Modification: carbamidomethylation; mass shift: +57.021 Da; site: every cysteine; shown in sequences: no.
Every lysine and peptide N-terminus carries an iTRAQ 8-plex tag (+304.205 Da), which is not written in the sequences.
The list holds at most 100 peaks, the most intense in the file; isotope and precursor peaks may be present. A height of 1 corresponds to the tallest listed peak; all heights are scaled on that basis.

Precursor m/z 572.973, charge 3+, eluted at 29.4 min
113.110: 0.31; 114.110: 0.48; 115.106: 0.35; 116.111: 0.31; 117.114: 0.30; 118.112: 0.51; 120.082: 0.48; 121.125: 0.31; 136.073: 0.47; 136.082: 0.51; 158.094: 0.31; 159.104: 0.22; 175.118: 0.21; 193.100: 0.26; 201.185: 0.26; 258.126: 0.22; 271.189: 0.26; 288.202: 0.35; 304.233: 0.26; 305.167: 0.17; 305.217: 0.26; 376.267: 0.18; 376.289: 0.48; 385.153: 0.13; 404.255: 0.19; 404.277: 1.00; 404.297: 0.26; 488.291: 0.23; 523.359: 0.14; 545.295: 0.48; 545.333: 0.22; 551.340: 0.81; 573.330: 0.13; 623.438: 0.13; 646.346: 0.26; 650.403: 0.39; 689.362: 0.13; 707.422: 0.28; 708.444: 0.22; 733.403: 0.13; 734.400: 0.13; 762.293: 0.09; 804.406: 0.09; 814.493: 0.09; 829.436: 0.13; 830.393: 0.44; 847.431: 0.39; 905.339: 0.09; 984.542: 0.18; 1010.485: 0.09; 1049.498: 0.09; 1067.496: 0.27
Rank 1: VFVGYNSTGAELR
Reliability: very strong, 99%
Mods: only the fixed ones
Molecular formula: C70[13C]7H121N20[15N]O23
Calculated mass: 1715.9149 Da
Explained intensity: 62%
Bond coverage: 11 of 12
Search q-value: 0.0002
Protein: Synaptotagmin-1 (Syt1, P21707)
Residues: 376-388
Protein's organism: Rattus norvegicus
Observed mass: 1715.897 Da
Order taken from the database: A10-E11
Marked peaks:
| m/z | ion |
|---|---|
| 404.277 | b1 |
| 551.340 | b2 |
| 118.112 | reporter ion |
| 376.289 | a1 |
| 545.295 | y5 |
| 114.110 | reporter ion |
| 136.073 | Imm-Y |
| 830.393 | y8-NH3 |
| 847.431 | y8 |
| 650.403 | b3 |
| 288.202 | y2 |
| 115.106 | reporter ion |
| 116.111 | reporter ion |
| 113.110 | reporter ion |
| 158.094 | y1-NH3 |
| 117.114 | reporter ion |
| 707.422 | b4 |
| 1067.496 | y10 |
| 646.346 | y6 |
| 488.291 | y4 |
| 175.118 | y1 |
| 984.542 | b6 |
| 523.359 | a2 |
| 1010.485 | y9 |
| 1049.498 | y10-H2O |

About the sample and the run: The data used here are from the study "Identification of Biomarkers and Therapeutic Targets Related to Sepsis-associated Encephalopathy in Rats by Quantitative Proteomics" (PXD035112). Species of origin: Rattus norvegicus. The sample: strain: Sprague-Dawley; material: whole brain tissue; time: 24 h after surgery; mixed groups: cecal ligation and puncture sepsis and sham surgery. The proteins were cleaved with trypsin. Acquisition was done on TripleTOF 5600.